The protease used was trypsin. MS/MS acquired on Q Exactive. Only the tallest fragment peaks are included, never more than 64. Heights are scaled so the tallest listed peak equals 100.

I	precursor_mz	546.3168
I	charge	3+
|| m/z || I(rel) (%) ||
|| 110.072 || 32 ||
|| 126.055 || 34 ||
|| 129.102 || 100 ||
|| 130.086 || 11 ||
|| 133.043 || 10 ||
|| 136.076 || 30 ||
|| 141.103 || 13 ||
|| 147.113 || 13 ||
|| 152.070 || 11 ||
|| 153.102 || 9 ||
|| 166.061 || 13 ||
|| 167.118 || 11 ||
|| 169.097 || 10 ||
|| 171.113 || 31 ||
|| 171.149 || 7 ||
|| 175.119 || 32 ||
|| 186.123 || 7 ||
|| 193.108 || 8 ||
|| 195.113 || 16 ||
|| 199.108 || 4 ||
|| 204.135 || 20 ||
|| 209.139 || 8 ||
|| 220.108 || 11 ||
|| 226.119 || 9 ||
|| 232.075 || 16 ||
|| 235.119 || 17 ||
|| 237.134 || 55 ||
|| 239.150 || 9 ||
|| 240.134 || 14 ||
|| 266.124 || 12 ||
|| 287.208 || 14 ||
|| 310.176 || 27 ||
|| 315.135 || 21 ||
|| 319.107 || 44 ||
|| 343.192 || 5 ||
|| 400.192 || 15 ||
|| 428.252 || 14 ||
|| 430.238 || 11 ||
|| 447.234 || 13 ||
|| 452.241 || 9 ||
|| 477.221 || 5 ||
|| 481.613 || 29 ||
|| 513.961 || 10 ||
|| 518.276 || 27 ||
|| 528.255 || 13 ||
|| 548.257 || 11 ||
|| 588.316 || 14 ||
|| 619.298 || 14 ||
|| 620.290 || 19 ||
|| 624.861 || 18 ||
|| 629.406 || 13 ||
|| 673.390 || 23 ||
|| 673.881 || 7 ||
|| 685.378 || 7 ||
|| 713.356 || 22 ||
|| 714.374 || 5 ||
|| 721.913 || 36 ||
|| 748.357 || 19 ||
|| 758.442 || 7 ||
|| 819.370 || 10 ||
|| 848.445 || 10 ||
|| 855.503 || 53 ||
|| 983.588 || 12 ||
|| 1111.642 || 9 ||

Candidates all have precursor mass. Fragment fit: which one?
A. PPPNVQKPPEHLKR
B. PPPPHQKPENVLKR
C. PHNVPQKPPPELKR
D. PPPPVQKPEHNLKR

Best fit: B
Count of matched b and y ions: 4 for A, 11 for B, 2 for C and 5 for D.

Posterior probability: 99%
Fragment assignments:
m/z 110.072: immonium H
m/z 167.118: a2
m/z 175.119: y1
m/z 195.113: b2
m/z 428.252: y7++
m/z 481.613: y12+++
m/z 513.961: y13+++
m/z 624.861: y10++
m/z 629.406: y5
m/z 673.390: y11++
m/z 685.378: internal PPPHQK
m/z 721.913: y12++
m/z 758.442: y6
m/z 855.503: y7
m/z 983.588: y8
m/z 1111.642: y9